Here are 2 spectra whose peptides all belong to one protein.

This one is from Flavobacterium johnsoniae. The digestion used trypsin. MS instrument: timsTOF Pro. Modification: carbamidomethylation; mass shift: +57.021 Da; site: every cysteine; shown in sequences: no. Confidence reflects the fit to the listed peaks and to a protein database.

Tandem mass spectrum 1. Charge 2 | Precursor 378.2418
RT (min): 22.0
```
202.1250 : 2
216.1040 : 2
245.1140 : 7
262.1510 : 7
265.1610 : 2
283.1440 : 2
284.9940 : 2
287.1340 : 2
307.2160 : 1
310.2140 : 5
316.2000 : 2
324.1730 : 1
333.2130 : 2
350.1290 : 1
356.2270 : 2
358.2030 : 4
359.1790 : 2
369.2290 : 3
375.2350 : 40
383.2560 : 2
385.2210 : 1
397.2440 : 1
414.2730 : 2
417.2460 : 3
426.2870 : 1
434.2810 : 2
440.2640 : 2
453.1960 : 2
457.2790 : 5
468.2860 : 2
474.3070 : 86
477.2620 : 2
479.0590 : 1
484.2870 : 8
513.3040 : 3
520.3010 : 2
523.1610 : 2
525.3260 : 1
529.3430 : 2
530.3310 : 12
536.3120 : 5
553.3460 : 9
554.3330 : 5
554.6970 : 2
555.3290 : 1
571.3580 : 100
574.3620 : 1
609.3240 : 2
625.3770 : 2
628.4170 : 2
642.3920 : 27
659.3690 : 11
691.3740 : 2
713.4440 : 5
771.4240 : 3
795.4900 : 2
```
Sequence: IAPVLSR
Match confidence: secure, 99%
Close rivals: n/a
What each peak is: 262.1510 y2, 310.2140 internal PVL, 358.2030 y3-NH3, 375.2350 y3, 397.2440 internal PVLS, 457.2790 y4-NH3, 474.3070 y4, 553.3460 y5-H2O, 554.3330 y5-NH3, 571.3580 y5, 642.3920 y6

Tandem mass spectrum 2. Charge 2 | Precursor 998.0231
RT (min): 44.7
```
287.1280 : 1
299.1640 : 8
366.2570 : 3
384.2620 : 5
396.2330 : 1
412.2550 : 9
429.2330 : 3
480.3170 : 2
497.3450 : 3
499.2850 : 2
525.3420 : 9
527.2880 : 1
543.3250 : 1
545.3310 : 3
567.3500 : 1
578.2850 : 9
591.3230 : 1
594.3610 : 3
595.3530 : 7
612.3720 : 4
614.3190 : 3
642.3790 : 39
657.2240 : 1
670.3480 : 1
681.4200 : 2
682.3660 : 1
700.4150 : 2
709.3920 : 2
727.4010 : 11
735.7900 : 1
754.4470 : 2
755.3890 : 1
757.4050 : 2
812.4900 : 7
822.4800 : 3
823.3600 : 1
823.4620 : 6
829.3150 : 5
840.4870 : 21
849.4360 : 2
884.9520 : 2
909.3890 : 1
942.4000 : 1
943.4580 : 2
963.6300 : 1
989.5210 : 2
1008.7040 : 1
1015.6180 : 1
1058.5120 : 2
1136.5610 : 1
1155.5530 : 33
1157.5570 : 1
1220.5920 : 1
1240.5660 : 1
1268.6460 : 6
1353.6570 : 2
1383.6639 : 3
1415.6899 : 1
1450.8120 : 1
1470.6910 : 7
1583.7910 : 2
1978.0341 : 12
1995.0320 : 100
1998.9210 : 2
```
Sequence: INAILSDLPDDADPPSLTK
Match confidence: secure, 99%
Close rivals: n/a
What each peak is: 384.2620 a4, 412.2550 b4, 429.2330 internal ILSD, 497.3450 a5, 525.3420 b5, 545.3310 y5, 578.2850 y11^2, 594.3610 b6-H2O, 595.3530 b6-NH3, 612.3720 b6, 642.3790 y6, 709.3920 b7-H2O, 727.4010 b7, 757.4050 y7, 812.4900 a8, 822.4800 b8-H2O, 823.4620 b8-NH3, 840.4870 b8, 943.4580 y9, 989.5210 precursor-NH3^2, 1058.5120 y10, 1155.5530 y11, 1220.5920 b12-H2O, 1268.6460 y12, 1353.6570 b13, 1383.6639 y13, 1470.6910 y14, 1583.7910 y15, 1995.0320 precursor

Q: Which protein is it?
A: Hydrophobic/amphiphilic exporter-1, HAE1 family (SAMN05444388_101682, A0A1M5H3U1).

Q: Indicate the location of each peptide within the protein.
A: INAILSDLPDDADPPSLTK (112-130), IAPVLSR (160-166).

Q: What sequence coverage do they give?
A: Out of 1058 residues, 26; that is 2%.